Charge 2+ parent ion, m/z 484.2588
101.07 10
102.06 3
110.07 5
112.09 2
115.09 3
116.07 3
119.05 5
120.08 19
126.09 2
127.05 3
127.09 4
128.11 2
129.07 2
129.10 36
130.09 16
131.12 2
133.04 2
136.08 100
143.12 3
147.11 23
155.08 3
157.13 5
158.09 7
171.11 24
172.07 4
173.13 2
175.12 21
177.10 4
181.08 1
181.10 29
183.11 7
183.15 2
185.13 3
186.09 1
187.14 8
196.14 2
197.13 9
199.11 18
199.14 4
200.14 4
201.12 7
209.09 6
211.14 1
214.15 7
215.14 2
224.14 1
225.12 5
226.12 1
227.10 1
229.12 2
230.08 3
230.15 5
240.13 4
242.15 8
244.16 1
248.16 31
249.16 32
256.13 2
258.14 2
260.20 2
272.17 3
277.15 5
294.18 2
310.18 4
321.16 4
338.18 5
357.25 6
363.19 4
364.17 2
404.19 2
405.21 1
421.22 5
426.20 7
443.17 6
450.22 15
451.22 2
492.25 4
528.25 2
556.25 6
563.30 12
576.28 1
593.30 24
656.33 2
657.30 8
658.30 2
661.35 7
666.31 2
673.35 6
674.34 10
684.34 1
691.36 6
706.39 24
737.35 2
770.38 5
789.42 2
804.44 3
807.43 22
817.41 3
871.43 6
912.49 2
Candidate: YLQISDTK
How sure: 99%
Mods: none
Monoisotopic mass: 966.5022 Da
Bonds covered: 7 of 7
Protein's organism: Phaeodactylum tricornutum
Precursor neutral mass: 966.503 Da
Residues the ladder does not order: none
Marked peaks:
| m/z | ion |
|---|---|
| 101.07 | Imm-Q |
| 129.10 | y1-18 |
| 130.09 | y1-17 |
| 136.08 | Imm-Y |
| 147.11 | y1 |
| 230.15 | y2-18 |
| 248.16 | y2 |
| 249.16 | a2 |
| 277.15 | b2 |
| 363.19 | y3 |
| 405.21 | b3 |
| 450.22 | y4 |
| 563.30 | y5 |
| 673.35 | y6-18 |
| 674.34 | y6-17 |
| 691.36 | y6 |
| 804.44 | y7 |

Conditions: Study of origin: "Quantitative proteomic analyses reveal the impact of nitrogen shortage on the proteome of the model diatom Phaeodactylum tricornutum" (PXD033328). The sample derives from Phaeodactylum tricornutum. Recorded for this sample: strain: Pt1 CCMP2561; material: cells; time: 7 days. The proteins were cleaved with trypsin. Data were collected with HCD fragmentation on Q Exactive HF.